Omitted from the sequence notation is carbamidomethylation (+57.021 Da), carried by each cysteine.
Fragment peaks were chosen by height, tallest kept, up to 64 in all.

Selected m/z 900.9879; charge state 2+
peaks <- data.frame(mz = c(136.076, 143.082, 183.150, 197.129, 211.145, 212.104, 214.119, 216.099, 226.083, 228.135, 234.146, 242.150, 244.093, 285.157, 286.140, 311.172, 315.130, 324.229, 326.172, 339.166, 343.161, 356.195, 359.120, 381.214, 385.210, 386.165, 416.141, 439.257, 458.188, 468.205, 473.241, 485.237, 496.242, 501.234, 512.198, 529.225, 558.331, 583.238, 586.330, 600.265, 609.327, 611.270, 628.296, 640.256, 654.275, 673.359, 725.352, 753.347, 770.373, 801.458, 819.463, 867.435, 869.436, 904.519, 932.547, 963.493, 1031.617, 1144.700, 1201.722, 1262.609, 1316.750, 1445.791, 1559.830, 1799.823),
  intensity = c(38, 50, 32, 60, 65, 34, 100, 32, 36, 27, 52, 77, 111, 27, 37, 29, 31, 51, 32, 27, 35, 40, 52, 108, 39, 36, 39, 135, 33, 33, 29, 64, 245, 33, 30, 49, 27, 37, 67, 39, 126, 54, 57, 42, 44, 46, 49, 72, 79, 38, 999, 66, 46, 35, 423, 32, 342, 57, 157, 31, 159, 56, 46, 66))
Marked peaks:
m/z 143.082: b2
m/z 183.150: internal-IP-28
m/z 211.145: internal-IP
m/z 214.119: internal-VN
m/z 216.099: internal-NE-28
m/z 226.083: internal-NE-18
m/z 234.146: y2
m/z 242.150: b3
m/z 244.093: internal-NE
m/z 285.157: internal-AVN
m/z 286.140: internal-DGL
m/z 324.229: internal-IPL
m/z 339.166: b4-17
m/z 343.161: internal-VNE
m/z 356.195: b4
m/z 359.120: internal-NED
m/z 381.214: y3
m/z 385.210: internal-DGLV
m/z 416.141: internal-NEDG
m/z 439.257: internal-PLID
m/z 458.188: internal-VNED
m/z 468.205: b5-17
m/z 485.237: b5
m/z 496.242: y4
m/z 583.238: b6-17
m/z 600.265: b6
m/z 609.327: y5
m/z 640.256: b7-17
m/z 673.359: internal-PLIDFS
m/z 753.347: b8-17
m/z 770.373: b8
m/z 801.458: y7-18
m/z 819.463: y7
m/z 869.436: b9
m/z 932.547: y8
m/z 1031.617: y9
m/z 1144.700: y10
m/z 1201.722: y11
m/z 1316.750: y12
m/z 1445.791: y13
m/z 1559.830: y14
Top candidate: AAVNEDGLVIPLIDFSK
Estimated probability: 99%
Chemical formula: C82H133N19O26
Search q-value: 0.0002
Order not shown by the fragments: P11-L12, S16-K17

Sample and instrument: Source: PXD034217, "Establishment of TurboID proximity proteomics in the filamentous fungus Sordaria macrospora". The sample derives from Sordaria macrospora. The sample: material: mycelium; medium: Sordaria Westergaard's medium with 50 nM biotin and 40 mg/L arginine; time: 4 days growth; treatment: biotin boost 10 µM, 30 min; extract: biotin affinity purification (Strep-Tactin). The proteins underwent trypsin digestion. The data come from Q Exactive HF. Fragments with a clear isotope pattern were recalculated as singly charged ions.